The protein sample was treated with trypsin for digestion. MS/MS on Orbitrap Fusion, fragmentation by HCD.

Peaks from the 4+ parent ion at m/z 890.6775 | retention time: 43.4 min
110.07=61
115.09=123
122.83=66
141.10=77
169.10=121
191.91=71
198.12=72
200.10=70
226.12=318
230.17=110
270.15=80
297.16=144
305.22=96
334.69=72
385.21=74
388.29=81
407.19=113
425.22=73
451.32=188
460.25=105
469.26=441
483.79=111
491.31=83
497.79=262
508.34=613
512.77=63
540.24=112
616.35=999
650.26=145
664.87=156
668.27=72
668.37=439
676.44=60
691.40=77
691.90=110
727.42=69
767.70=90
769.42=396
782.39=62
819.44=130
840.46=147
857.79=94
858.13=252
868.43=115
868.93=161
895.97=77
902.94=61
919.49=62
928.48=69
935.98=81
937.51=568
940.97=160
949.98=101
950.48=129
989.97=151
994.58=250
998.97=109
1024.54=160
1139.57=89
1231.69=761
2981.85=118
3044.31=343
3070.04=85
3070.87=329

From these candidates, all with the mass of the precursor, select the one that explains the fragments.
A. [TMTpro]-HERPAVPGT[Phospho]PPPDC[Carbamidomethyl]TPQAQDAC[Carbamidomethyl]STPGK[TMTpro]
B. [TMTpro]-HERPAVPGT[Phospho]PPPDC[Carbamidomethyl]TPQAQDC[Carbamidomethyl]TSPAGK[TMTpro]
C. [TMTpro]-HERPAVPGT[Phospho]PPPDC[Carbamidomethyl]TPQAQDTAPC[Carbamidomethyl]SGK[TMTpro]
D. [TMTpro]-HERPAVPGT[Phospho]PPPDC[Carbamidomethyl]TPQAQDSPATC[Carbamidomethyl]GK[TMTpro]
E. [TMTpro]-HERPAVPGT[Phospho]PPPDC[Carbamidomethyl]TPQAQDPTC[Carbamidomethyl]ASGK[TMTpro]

[TMTpro]-HERPAVPGT[Phospho]PPPDC[Carbamidomethyl]TPQAQDSPATC[Carbamidomethyl]GK[TMTpro], candidate D.

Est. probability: 99%
Peak labels:
  451.32 y1
  508.34 y2
  668.37 y3
  334.69 y3^2
  769.42 y4
  385.21 y4^2
  840.46 y5
  937.51 y6
  469.26 y6^2
  1024.54 y7
  512.77 y7^2
  1139.57 y8
  782.39 y12^2
  727.42 b3
  994.58 b6
  497.79 b6^2
  868.43 b13^2
  998.97 b15^2
  919.49 y6-H2O
  460.25 y6-H2O^2
  1231.69 b9-H3PO4
  616.35 b9-H3PO4^2
  664.87 b10-H3PO4^2
  819.44 b13-H3PO4^2
  949.98 b15-H3PO4^2
  989.97 b15-H2O^2
  141.10 internal PA-CO
  169.10 internal PA
  198.12 internal PQ-CO
  200.10 internal QA
  226.12 internal PQ
  270.15 internal PAT
  297.16 internal PQA
  407.19 internal PPPD
  425.22 internal PQAQ
  540.24 internal PQAQD
  668.27 internal PPPDC[Carbamidomethyl]T
  110.07 immonium H
  305.22 tag ion
  868.93 b13^2+i
  950.48 b15-H3PO4^2+i